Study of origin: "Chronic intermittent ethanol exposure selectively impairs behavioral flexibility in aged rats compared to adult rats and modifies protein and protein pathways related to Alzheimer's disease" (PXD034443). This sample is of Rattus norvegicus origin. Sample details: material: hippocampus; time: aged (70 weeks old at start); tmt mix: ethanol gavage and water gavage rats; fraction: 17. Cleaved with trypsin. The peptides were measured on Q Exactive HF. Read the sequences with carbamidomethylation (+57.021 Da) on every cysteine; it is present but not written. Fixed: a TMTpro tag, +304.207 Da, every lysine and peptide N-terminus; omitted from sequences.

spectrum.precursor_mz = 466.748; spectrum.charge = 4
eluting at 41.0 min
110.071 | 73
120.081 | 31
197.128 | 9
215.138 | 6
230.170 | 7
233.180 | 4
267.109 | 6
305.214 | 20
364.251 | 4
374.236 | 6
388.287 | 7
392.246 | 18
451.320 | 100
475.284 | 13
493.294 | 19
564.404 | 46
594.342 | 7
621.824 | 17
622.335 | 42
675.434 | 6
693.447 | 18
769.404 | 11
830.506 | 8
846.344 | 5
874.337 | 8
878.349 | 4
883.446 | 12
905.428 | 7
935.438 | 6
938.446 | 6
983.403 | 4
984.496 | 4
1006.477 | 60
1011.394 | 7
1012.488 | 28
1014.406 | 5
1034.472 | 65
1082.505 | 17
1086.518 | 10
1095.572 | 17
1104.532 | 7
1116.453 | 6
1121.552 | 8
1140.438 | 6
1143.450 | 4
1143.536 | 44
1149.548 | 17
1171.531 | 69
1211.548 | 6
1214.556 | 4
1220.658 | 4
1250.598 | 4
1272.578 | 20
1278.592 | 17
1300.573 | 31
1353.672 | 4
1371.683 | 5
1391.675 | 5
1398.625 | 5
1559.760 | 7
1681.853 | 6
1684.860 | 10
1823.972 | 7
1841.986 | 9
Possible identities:
  STEFNEHELK + a sodium ion in place of a proton (+21.982 Da) (site open): 0.90
From protein: Visinin-like protein 1 (Vsnl1, P62762)
Location: 19-28
Species: Rattus norvegicus
Fragment ions: {"110.071": "immonium H", "120.081": "immonium F", "267.109": "internal HE", "305.214": "cleaved tag", "364.251": "a1", "392.246": "b1", "451.320": "y1", "475.284": "b2-18", "493.294": "b2", "564.404": "y2", "594.342": "a3", "621.824": "y7^2", "622.335": "b3", "675.434": "y3-18", "693.447": "y3", "769.404": "b4", "830.506": "y4", "883.446": "b5", "1006.477": "a6", "1034.472": "b6", "1095.572": "y6", "1143.536": "a7", "1171.531": "b7", "1272.578": "a8", "1300.573": "b8", "1353.672": "y8-18", "1371.683": "y8"}